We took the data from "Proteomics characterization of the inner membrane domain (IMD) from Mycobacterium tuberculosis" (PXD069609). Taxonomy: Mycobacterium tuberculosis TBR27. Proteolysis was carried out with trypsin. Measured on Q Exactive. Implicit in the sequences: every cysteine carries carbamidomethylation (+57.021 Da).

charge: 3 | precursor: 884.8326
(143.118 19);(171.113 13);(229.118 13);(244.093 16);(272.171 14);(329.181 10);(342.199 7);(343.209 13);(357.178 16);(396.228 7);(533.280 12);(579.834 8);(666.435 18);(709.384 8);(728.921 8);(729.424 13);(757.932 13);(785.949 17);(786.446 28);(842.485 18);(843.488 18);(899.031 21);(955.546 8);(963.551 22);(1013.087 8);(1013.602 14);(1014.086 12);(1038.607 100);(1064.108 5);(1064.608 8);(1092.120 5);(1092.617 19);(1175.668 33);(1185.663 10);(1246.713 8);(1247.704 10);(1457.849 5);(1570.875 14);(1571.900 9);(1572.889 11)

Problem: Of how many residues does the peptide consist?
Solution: Its length is 26 residues.

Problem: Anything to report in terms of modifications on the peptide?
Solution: No modification to report.

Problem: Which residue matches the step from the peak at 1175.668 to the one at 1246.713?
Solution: With a residue mass of 71.037, alanine (A) matches the gap of 71.045.

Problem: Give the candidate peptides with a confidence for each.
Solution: GLIDAGTVELLGGPLAHPFQPLLAPR (0.99)

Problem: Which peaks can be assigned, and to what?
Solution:
mz,ion
143.118,a2
171.113,b2
229.118,internal ID
244.093,internal DAG
272.171,y2
329.181,internal AGTV
342.199,internal LID
343.209,y3
357.178,internal IDAG
666.435,y6
709.384,b8-H2O
728.921,y13²⁺
729.424,y13²⁺ 13C
785.949,y15²⁺
786.446,y15²⁺ 13C
842.485,y16²⁺
899.031,y17²⁺
963.551,y18²⁺
1013.087,y19²⁺
1013.602,y19²⁺ 13C
1038.607,y9
1064.608,b11-H2O
1092.120,y21²⁺
1175.668,y10
1246.713,y11
1247.704,y11 13C
1570.875,y15
1571.900,y15 13C
1572.889,y15 13C2

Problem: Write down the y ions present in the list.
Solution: y2, y3, y6, y9, y10, y11, y13, y15, y16, y17, y18, y19 and y21.